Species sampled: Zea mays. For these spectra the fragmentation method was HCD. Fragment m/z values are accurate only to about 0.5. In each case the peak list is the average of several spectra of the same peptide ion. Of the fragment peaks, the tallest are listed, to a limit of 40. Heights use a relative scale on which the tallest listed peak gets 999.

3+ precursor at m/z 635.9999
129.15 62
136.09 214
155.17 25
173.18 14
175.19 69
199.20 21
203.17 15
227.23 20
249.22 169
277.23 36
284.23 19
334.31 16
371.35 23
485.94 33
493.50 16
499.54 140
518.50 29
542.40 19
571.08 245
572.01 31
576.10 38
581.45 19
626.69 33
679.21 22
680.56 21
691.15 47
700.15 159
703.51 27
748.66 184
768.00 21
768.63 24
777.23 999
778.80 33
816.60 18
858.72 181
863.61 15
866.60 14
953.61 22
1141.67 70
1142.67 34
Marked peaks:
y4	518.50
y6	703.51
y7	816.60
y10	1141.67
y10++	571.08
y12++	679.21
b2	203.17
y1-H2O	129.15
a2	175.19
y10 isotope	1142.67
Hits:
  AMFSISQPDLLANTNRK (0.90)
PTMs: none
Calculated mass: 1904.9778 Da
Explained intensity: 18%
Order not shown by the fragments: A1-M2, F3-I5, S6-Q7, P8-L10, A12-N13, T14-K17